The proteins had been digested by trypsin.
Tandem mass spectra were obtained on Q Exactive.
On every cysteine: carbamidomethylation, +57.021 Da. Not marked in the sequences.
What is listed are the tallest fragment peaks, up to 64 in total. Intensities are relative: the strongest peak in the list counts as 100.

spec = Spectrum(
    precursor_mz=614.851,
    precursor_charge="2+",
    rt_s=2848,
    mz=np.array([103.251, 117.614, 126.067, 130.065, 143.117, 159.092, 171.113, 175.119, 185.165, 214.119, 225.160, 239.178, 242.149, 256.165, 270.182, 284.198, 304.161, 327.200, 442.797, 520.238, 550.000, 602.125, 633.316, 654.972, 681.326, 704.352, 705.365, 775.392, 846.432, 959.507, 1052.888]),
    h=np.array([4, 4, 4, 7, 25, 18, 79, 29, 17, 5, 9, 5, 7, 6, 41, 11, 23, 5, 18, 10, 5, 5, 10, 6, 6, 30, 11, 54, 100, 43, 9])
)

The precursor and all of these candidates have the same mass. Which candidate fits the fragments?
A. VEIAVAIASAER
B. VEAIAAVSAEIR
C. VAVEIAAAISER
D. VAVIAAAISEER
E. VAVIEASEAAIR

Option D: VAVIAAAISEER. Matched b and y fragment ions: 2 for A, 1 for B, 5 for C, 10 for D and 5 for E.

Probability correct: 99%
Matched peaks: 143.12 a2, 171.11 b2, 175.12 y1, 214.12 internal AAA, 256.17 internal IAA, 270.18 b3, 284.20 internal AVI, 304.16 y2, 327.20 internal IAAA, 520.24 y4, 633.32 y5, 704.35 y6, 775.39 y7, 846.43 y8, 959.51 y9